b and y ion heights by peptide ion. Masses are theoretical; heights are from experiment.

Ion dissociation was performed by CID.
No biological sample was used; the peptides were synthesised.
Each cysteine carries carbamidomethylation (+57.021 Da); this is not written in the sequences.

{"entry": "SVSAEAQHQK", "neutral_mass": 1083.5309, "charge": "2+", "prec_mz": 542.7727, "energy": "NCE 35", "msms": [[187.108,563,"b2"],[274.140,256,"b3"],[275.171,1286,"y2"],[306.167,225,"y5(2+)"],[345.177,414,"b4"],[370.688,572,"y6(2+)"],[406.206,1036,"y7(2+)"],[412.230,2225,"y3"],[449.723,9999,"y8(2+)"],[474.219,825,"b5"],[499.257,917,"y9(2+)"],[611.326,2317,"y5"],[673.315,546,"b7"],[740.369,2478,"y6"],[810.374,1848,"b8"],[811.406,1756,"y7"],[898.438,3574,"y8"],[938.433,1186,"b9"],[997.506,48,"y9"]]}

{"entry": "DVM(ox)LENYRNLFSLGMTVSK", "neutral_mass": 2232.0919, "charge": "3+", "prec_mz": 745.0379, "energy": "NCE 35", "msms": [[215.103,142,"b2"],[234.145,720,"y2"],[283.154,479,"y5(2+)"],[333.213,728,"y3"],[362.138,897,"b3"],[368.207,118,"y7(2+)"],[434.261,1226,"y4"],[475.222,837,"b4"],[485.257,1477,"y9(2+)"],[519.240,640,"b8(2+)"],[541.799,600,"y10(2+)"],[565.301,2129,"y5"],[576.261,1944,"b9(2+)"],[604.265,1276,"b5"],[622.323,9999,"y6"],[632.803,6962,"b10(2+)"],[676.871,1929,"y12(2+)"],[706.337,8827,"b11(2+)"],[718.308,3064,"b6"],[749.853,307,"b12(2+)"],[758.403,1195,"y13(2+)"],[806.395,4809,"b13(2+)"],[815.424,1290,"y14(2+)"],[822.439,6996,"y8"],[834.906,2632,"b14(2+)"],[879.946,1839,"y15(2+)"],[881.371,1302,"b7"],[900.426,2690,"b15(2+)"],[936.488,3405,"y16(2+)"],[969.507,5307,"y9"],[1010.006,5214,"y17(2+)"],[1037.472,796,"b8"],[1044.000,1784,"b18(2+)"],[1059.540,239,"y18(2+)"],[1082.591,402,"y10"],[1151.515,389,"b9"],[1196.634,216,"y11"],[1264.599,688,"b10"],[1352.735,18,"y12"],[1411.667,209,"b11"],[1498.699,20,"b12"],[1629.842,14,"y14"]]}

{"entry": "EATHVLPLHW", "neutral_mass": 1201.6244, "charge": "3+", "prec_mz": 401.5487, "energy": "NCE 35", "msms": [[201.087,38,"b2"],[205.097,55,"y1"],[220.100,2,"b4(2+)"],[269.635,14,"b5(2+)"],[276.650,2130,"y4(2+)"],[326.177,157,"b6(2+)"],[333.192,74,"y5(2+)"],[342.156,42,"y2"],[374.703,7,"b7(2+)"],[382.726,171,"y6(2+)"],[431.245,2,"b8(2+)"],[439.194,9,"b4"],[451.256,59,"y7(2+)"],[455.240,129,"y3"],[499.775,39,"b9(2+)"],[501.780,138,"y8(2+)"],[537.298,13,"y9(2+)"],[538.262,16,"b5"],[552.293,9999,"y4"],[651.346,15,"b6"],[665.377,32,"y5"],[764.445,1,"y6"],[861.483,2,"b8"]]}

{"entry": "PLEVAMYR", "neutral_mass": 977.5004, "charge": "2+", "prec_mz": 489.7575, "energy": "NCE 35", "msms": [[175.119,128,"y1"],[211.144,2658,"b2"],[270.634,11,"y4(2+)"],[338.182,612,"y2"],[340.187,2571,"b3"],[384.689,28,"y6(2+)"],[439.255,2406,"b4"],[441.231,134,"y7(2+)"],[469.223,1359,"y3"],[510.292,535,"b5"],[540.260,3791,"y4"],[639.328,3867,"y5"],[641.333,316,"b6"],[768.371,9999,"y6"],[804.396,126,"b7"],[881.455,1372,"y7"]]}

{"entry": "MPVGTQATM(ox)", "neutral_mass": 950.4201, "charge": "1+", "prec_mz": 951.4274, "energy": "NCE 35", "msms": [[267.101,337,"y2"],[328.169,974,"b3"],[338.138,764,"y3"],[385.190,441,"b4"],[466.197,1918,"y4"],[486.238,1301,"b5"],[567.244,1291,"y5"],[614.297,8944,"b6"],[624.266,5551,"y6"],[685.334,9633,"b7"],[723.334,3396,"y7"],[786.381,9999,"b8"],[820.387,4226,"y8"]]}